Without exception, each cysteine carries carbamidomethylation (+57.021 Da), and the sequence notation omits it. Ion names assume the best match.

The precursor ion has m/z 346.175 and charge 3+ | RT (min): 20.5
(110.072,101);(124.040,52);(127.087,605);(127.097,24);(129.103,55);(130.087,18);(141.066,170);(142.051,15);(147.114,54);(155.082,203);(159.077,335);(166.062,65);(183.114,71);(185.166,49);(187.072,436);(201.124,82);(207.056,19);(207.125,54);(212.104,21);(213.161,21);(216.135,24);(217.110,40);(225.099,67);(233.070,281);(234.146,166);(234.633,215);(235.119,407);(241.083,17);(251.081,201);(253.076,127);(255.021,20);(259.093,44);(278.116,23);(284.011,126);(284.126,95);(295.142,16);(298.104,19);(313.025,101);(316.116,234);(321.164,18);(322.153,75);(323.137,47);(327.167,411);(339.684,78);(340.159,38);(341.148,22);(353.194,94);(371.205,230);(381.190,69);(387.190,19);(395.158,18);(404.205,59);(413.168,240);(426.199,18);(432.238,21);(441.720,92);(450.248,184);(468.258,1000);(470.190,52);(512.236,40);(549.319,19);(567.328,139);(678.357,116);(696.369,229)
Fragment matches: y1 +K 147.114; y2 +S 234.146; y3 +H 371.205; y4 +P 468.258; y4^2 234.633; y5 +V 567.328; y6 +E 696.369; y8^2 +GE 441.720; y9^3 +P 327.167; b2 +GP 155.082; b3 +G 212.104; b4 +E 341.148; b5 +E 470.190; y1-H2O 129.103; y1-NH3 130.087; y2-H2O 216.135; y3-H2O 353.194; y4-H2O 450.248; y5-H2O 549.319; y6-H2O 678.357; y6-H2O^2 339.684; y7-H2O^2 404.205; b4-H2O 323.137; a2 127.087; internal GE-CO 159.077; internal GE 187.072; internal PH-CO 207.125; internal HS 225.099; internal PH 235.119; internal EE-H2O 241.083; internal EE 259.093; internal PGE 284.126; internal GEE-H2O 298.104; internal GEE 316.116; internal PHS 322.153; internal PGEE 413.168; internal PGEEV 512.236; Imm-H 110.072
Top candidate: GPGEEVPHSK
Probability correct: 0.99
Other candidates: none
Matched intensity: 79%
Bond coverage: 9 of 9
Observed mass: 1035.503 Da

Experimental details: The sample was obtained from Homo sapiens. Tandem mass spectra were obtained by HCD.